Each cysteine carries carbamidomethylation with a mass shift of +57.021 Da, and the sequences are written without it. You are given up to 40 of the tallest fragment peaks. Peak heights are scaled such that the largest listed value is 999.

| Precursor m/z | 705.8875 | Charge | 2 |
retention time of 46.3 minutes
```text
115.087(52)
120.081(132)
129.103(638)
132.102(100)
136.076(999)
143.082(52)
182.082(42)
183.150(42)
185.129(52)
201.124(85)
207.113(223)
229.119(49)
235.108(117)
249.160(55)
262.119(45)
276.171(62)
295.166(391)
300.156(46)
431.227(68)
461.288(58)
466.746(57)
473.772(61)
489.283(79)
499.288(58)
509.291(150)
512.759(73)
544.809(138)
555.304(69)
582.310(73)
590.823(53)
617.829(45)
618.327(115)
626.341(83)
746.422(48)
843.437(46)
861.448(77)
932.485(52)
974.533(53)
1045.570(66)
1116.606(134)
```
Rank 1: KFNVEKDIAAYI
Reliability: confident
Mods: none
Formula: C66H103N15O19
Monoisotopic mass: 1409.7555 Da
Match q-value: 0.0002
Measured neutral mass: 1409.760 Da
Stretches of unproven order: K1-F2, N3-V4
Fragment annotation: imm Y (136.076), y2+ (295.166), int(AY-CO) (207.113), b10+ (1116.606), imm F (120.081), int(AY) (235.108), b5+ (618.327), y1+ (132.102), int(VE-CO) (201.124), b4+ (489.283), b7+ (861.448), b7++ (431.227), b9+ (1045.570), b2+ (276.171), a4+ (461.288), b8+ (974.533), int(AA) (143.082), int(AA-CO) (115.087), int(IA) (185.129), int(VE) (229.119), b6+ (746.422), int(DIA) (300.156), b7-H2O+ (843.437), int(FN) (262.119)

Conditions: organism=Macrostomum lignano. Conditions of this sample: strain: DV1; material: tail tissue; extract: deglycosylated. Enzyme: Lys-N. The peptide ions were fragmented by HCD; the mass spectrometer was Q Exactive.